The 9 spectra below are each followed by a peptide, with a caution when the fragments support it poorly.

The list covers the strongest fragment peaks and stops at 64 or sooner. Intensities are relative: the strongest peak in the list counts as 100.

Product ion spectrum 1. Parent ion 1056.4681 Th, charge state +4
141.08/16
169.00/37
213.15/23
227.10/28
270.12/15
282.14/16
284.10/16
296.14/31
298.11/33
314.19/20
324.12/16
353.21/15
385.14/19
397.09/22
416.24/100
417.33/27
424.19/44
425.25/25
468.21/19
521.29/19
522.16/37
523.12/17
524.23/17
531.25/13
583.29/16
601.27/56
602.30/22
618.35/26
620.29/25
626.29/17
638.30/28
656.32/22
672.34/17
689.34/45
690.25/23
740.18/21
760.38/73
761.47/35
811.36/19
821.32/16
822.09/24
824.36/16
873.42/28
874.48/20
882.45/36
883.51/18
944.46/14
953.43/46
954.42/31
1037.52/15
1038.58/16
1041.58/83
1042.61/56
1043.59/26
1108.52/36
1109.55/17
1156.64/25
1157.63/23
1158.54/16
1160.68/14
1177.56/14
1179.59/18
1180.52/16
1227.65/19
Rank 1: unknown
Measured neutral mass: 4221.843 Da

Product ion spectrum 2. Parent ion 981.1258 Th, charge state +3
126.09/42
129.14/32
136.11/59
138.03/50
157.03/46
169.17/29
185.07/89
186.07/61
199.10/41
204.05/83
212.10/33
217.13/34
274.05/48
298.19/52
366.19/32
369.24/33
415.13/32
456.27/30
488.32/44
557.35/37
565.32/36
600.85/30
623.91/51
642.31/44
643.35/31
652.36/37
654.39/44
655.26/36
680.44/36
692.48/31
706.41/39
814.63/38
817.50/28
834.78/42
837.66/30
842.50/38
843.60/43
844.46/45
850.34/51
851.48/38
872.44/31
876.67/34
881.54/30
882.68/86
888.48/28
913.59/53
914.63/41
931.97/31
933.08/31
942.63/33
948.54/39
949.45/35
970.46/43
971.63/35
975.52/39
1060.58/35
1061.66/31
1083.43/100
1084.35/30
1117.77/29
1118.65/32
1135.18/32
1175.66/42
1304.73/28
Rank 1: not identified
Measured neutral mass: 2940.356 Da

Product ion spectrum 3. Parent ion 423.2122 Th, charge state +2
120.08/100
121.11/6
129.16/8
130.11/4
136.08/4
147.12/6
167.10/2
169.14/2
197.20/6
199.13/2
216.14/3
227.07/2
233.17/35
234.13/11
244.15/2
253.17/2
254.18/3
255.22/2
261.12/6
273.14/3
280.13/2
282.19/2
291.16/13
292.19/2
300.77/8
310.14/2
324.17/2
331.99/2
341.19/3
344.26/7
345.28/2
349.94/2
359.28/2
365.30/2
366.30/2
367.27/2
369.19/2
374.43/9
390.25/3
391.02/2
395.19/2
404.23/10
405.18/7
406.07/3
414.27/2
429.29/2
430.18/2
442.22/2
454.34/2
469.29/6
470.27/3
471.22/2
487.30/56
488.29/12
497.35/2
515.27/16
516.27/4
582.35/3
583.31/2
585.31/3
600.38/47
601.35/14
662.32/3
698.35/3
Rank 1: FLT[+79.9663]LGSK, confident, 99%
Calculated mass: 844.4096 Da
Error: +0.3 ppm
Explained intensity: 48%
Backbone bonds with an ion: 6 of 6
Measured neutral mass: 844.410 Da
Residues the ladder does not order: none
Annotation: y1-18 129.16, y1 147.12, y2-18 216.14, a2 233.17, y2 234.13, b2 261.12, y3-18 273.14, y3 291.16, b3-98 344.26, p-98^2 374.43, y4 404.23, b3 442.22, y5-98 487.30, y5-98+i 488.29, y5 585.31, y6-98 600.38, y6 698.35

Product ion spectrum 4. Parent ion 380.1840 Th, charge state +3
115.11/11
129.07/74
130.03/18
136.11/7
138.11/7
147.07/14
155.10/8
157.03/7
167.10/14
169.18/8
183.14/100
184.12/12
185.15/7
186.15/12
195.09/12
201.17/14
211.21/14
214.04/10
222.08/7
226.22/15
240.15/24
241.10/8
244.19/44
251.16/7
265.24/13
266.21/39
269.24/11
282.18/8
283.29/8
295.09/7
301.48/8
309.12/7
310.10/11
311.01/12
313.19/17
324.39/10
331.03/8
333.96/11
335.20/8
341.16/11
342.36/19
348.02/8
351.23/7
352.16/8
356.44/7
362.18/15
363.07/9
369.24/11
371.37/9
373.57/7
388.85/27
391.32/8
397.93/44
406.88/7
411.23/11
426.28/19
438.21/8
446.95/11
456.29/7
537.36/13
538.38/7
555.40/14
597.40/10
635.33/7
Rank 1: EVEKELS[+79.9663]PK, confident, 99%
Calculated mass: 1137.5319 Da
Error: -1.5 ppm
Explained intensity: 24%
Backbone bonds with an ion: 4 of 8
Organism: Homo sapiens
Measured neutral mass: 1137.530 Da
Residues the ladder does not order: E1-E3, K4-L6
Annotation: y1-18 129.07, y1 147.07, a2 201.17, y2 244.19, y3-98 313.19, y6-98^2 342.36, y6^2 391.32, y7-98^2 406.88, y3 411.23, y4-98 426.28

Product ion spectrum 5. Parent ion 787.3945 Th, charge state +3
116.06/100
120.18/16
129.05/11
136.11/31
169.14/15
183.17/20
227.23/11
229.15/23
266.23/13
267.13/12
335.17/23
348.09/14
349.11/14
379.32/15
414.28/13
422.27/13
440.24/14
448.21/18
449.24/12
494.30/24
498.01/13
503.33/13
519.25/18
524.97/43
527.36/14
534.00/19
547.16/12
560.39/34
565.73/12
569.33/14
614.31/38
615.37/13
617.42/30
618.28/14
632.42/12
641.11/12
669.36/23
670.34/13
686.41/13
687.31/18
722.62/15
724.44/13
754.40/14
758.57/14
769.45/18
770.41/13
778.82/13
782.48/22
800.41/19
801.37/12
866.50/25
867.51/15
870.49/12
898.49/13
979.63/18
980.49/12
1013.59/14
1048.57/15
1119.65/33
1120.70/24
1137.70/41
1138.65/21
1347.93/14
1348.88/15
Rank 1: NPLFDHAALSAPLPAPSS[+79.9663]PPALP, leaning, 70% or NPLFDHAALSAPLPAPS[+79.9663]SPPALP, doubtful, 25%
The site of the modification is ambiguous.
Organism: Homo sapiens
Measured neutral mass: 2359.162 Da
Annotation (top candidate): y1 116.06, imm F 120.18, y2 229.15, y4-18 379.32, y5 494.30, b10-18^2 524.97, b10^2 534.00, b11-18^2 560.39, b11^2 or b5-18 569.33, b6 724.44, b15^2 758.57, b8 866.50, b8+i 867.51, y9-18 898.49, b9 979.63, b9+i 980.49, y10 1013.59, b10-18 1048.57, b11 1137.70, b11+i 1138.65

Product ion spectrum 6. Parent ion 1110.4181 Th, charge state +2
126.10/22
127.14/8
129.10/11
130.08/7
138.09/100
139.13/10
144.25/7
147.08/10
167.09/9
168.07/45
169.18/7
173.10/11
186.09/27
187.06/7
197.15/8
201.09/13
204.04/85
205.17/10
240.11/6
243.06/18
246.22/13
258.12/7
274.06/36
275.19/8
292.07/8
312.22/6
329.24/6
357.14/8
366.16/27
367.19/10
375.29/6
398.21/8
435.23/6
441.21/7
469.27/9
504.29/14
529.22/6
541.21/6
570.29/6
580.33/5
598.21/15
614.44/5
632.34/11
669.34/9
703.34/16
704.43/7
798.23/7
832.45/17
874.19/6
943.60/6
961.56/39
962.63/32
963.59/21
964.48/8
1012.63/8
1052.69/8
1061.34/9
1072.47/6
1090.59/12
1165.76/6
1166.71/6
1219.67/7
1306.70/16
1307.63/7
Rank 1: AES[+79.9663]SDSGAESEEEEAQEEVK, tentative, 40% or AESS[+79.9663]DSGAESEEEEAQEEVK, doubtful, 35% or AESSDS[+79.9663]GAESEEEEAQEEVK, doubtful, 15%
The site of the modification is ambiguous.
Organism: Homo sapiens
Measured neutral mass: 2218.822 Da
Annotation (top candidate): y1-18 129.10, y1 147.08, a2 173.10, b2 201.09, y2 246.22, b4-98 357.14, y3 375.29, y4 504.29, b5 570.29, y5-18 614.44, y5 632.34, y6 703.34, y6+i 704.43, y7 832.45, y8-18 943.60, y8 961.56, p-98^2 1061.34, y9-18 1072.47, y9 1090.59, y10 1219.67, y11 1306.70, y11+i 1307.63

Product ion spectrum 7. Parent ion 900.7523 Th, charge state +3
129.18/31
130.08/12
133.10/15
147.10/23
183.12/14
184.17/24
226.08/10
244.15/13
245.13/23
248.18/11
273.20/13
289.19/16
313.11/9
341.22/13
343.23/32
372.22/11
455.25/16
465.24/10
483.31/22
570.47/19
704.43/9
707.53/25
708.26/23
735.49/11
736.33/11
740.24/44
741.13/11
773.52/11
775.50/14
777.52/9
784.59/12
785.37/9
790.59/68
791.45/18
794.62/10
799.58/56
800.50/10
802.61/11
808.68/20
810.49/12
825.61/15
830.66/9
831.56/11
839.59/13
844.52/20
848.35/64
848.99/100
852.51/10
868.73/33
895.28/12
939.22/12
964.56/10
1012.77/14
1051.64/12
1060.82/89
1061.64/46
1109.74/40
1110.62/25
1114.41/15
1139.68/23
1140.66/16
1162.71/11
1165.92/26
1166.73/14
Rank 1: no confident match
Measured neutral mass: 2699.235 Da

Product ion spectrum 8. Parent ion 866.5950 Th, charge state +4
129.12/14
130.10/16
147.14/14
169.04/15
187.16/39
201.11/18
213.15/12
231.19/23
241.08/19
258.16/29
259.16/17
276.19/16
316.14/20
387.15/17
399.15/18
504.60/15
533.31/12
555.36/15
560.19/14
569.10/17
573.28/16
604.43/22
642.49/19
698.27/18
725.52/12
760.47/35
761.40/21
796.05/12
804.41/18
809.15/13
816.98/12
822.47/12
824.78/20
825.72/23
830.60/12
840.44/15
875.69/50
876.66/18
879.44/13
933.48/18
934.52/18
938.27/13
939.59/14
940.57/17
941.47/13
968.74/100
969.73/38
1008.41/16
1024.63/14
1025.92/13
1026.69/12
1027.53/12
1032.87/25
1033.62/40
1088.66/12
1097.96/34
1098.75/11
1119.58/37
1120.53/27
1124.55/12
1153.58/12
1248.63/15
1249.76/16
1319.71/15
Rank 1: EGSS[+79.9663]EKEEGEQEEGETEAEAEGEEAEAKEEK, tentative, 50% or EGS[+79.9663]SEKEEGEQEEGETEAEAEGEEAEAKEEK, tentative, 45%
The site of the modification is ambiguous.
Organism: Homo sapiens
Measured neutral mass: 3462.351 Da
Annotation (top candidate): y1-18 129.12, y1-17 130.10, y1 147.14, b2-18 169.04, b2 187.16, y2-18 258.16, y2 276.19, y4 533.31, y5 604.43, b6 698.27, y14^2 760.47, y7 804.41, b15-98^2 809.15, y15^2 824.78, y16^2 875.69, y8 933.48, y18^2 968.74, b18^2 1008.41, y19^2 1032.87, y20-18^2 1088.66, y20^2 1097.96, y10 1119.58, y10+i 1120.53, y11 1248.63, y12 1319.71

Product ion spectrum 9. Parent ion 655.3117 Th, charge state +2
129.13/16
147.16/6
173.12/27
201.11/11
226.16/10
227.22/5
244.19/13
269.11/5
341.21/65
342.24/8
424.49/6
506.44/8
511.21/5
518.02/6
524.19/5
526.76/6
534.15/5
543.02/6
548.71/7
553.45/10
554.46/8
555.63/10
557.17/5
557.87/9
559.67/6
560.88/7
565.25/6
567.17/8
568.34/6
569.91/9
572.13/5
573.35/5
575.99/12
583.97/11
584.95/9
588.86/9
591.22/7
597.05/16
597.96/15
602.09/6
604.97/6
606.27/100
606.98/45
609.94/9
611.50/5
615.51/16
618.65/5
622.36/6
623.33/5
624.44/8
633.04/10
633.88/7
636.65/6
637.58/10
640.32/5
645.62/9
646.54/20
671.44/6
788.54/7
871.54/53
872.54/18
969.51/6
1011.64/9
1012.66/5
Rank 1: TVNSTRET[+79.9663]PPK, fairly confident, 85% or TVNST[+79.9663]RETPPK, doubtful, 5% or TVNS[+79.9663]TRETPPK, doubtful, 5%
The site of the modification is ambiguous.
Calculated mass: 1308.6075 Da
Error: +1.0 ppm
Explained intensity: 50%
Backbone bonds with an ion: 6 of 10
Organism: Homo sapiens
Measured neutral mass: 1308.609 Da
Residues the ladder does not order: N3-E7
Annotation (top candidate): y1-18 129.13, y1 147.16, a2 173.12, b2 201.11, y2-18 226.16, y2 244.19, y3 341.21, y9-98^2 506.44, y5-98 553.45, y10^2 604.97, p-98^2 606.27, p-18^2 646.54, b7 788.54, b8-98 871.54, b8-98+i 872.54, b8 969.51, y9-98 1011.64, y9-98+i 1012.66

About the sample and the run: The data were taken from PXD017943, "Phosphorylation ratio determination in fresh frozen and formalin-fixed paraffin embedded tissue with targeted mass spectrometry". The sample material stems from Homo sapiens. Tissue sections lysed in Rapigest (FFPE after xylene/ethanol deparaffinisation, 90°C), reduced, alkylated, trypsin digested, spiked with SIL peptides, C18 desalted and Fe-NTA enriched on AssayMAP Bravo; PRM on Orbitrap Fusion Lumos. Acquisition instrument: Orbitrap Fusion Lumos. Expect fragment mass errors of up to 0.5 m/z.